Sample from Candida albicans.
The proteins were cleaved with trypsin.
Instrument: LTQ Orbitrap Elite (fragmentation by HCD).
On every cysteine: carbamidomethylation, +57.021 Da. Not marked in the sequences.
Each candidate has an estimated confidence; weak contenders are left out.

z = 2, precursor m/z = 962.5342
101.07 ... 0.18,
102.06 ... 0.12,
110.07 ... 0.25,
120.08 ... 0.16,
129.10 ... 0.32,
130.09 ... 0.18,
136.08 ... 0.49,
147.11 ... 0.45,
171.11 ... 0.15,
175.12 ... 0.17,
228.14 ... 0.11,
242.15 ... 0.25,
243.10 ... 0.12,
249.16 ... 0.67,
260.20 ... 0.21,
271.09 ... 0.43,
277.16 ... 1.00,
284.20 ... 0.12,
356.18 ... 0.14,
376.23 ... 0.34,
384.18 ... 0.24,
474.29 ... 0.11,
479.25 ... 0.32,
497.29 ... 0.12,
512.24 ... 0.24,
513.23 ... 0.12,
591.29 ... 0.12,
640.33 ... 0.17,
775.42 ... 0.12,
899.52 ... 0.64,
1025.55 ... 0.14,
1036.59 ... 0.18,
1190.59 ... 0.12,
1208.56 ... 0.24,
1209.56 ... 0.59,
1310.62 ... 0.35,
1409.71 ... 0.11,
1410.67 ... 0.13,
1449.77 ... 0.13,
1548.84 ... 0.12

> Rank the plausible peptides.
IYVVDANLHPQTVDVIK
Assignment confidence: secure

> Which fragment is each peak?
101.07 (imm. Q) | 110.07 (imm. H) | 129.10 (y1-H2O) | 130.09 (y1-NH3) | 136.08 (imm. Y) | 147.11 (y1) | 228.14 (internal NL) | 249.16 (a2) | 260.20 (y2) | 277.16 (b2) | 376.23 (b3) | 474.29 (y4) | 640.33 (internal PQTVDV) | 899.52 (y8) | 1025.55 (b9) | 1036.59 (y9) | 1449.77 (y13) | 1548.84 (y14)

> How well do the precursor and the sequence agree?
theoretical_mz=962.5306; error=+3.8 ppm.

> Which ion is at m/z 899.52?
It is y8 at m/z 899.52: the last 8 residues (PQTVDVIK), charge 1+.

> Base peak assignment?
m/z 277.16 is labelled b2, which refers to the first 2 residues (IY), charge 1+.